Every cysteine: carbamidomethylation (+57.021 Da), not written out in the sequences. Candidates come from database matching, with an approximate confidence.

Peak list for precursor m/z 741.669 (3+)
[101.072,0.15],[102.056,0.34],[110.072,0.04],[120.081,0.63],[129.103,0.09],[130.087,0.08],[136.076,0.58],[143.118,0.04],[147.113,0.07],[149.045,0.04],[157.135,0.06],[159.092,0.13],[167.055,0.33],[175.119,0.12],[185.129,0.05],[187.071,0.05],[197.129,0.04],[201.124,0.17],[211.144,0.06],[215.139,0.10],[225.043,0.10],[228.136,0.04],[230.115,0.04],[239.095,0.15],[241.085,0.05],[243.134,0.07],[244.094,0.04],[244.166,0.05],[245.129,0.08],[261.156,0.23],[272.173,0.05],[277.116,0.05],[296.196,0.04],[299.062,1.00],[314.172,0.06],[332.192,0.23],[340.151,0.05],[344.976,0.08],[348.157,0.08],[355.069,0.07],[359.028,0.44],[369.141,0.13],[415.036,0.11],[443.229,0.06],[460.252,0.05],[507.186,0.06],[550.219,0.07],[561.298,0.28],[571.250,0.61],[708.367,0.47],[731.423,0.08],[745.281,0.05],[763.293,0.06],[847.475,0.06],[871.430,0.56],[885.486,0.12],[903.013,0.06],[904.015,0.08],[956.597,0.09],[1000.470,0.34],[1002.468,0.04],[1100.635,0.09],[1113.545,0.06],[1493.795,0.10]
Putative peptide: EEQSSMAFEALEYFTQAGGK, probability 0.99
Modifications: none; Calculated mass: 2221.9838 Da; Cleavages seen: 9 of 19; Protein: C3H1-type domain-containing protein (Tb11.02.5760, Q384M9); Organism: Trypanosoma brucei; Precursor neutral mass: 2221.985 Da; Order not shown by the fragments: E1-A7, F8-L11
Peak identities: [(101.072, "imm. Q"), (102.056, "a1"), (120.081, "imm. F"), (129.103, "y1-H2O"), (130.087, "y1-NH3"), (136.076, "imm. Y"), (147.113, "y1"), (157.135, "internal AL-CO"), (185.129, "internal AL"), (215.139, "internal LE-CO"), (230.115, "internal TQ"), (241.085, "b2-H2O"), (243.134, "internal LE"), (261.156, "y3"), (277.116, "internal FE"), (314.172, "internal EAL"), (332.192, "y4"), (348.157, "internal AFE"), (369.141, "b3-H2O"), (443.229, "y5-NH3"), (460.252, "y5"), (561.298, "y6"), (708.367, "y7"), (745.281, "b7-H2O"), (763.293, "b7"), (871.430, "y8"), (1000.470, "y9")]

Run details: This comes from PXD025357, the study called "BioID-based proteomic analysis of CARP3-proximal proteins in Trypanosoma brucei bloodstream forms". The specimen is from Trypanosoma brucei. Experimental condition: material: cells; time: bloodstream form. Protein digestion was performed with trypsin. Run on Q Exactive. The peak lists were processed by MaxQuant, which moves fragments of known charge to their 1+ m/z.